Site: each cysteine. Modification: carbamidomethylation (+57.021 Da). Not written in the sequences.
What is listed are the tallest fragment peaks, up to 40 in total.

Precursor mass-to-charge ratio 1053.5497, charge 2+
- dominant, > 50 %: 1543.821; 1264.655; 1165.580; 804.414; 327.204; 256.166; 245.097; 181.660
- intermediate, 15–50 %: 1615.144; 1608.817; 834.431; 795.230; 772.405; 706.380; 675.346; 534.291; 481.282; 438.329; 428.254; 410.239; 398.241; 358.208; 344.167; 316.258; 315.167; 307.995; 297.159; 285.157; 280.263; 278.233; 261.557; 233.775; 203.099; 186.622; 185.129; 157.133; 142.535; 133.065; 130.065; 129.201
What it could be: {"ALAAATPM(ox)VVW(diox)LQTASTQAK": 0.85}
Molecular formula: C92H152N24O30S
Calculated mass: 2105.0827 Da
Precursor error: +1.0 ppm
Matched intensity: 52%
Bond coverage: 10 of 19
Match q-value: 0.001
Species: Mycobacterium tuberculosis
Observed mass: 2105.085 Da
Annotated peaks:
m/z 256.166: b3
m/z 804.414: y14^2+
m/z 1165.580: y10
m/z 327.204: b4
m/z 1264.655: y11
m/z 245.097: int PM(ox)
m/z 1543.821: y14-CH4SO
m/z 398.241: b5
m/z 185.129: b2
m/z 534.291: y5
m/z 834.431: y8
m/z 315.167: int AAAT
m/z 481.282: b6-H2O
m/z 344.167: int PM(ox)V
m/z 706.380: y7
m/z 157.133: a2

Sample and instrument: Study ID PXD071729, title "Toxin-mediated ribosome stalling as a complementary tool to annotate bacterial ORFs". Biological source: Mycobacterium tuberculosis H37Rv. Peptides were generated by digestion with trypsin. Instrument for these spectra: Orbitrap Eclipse.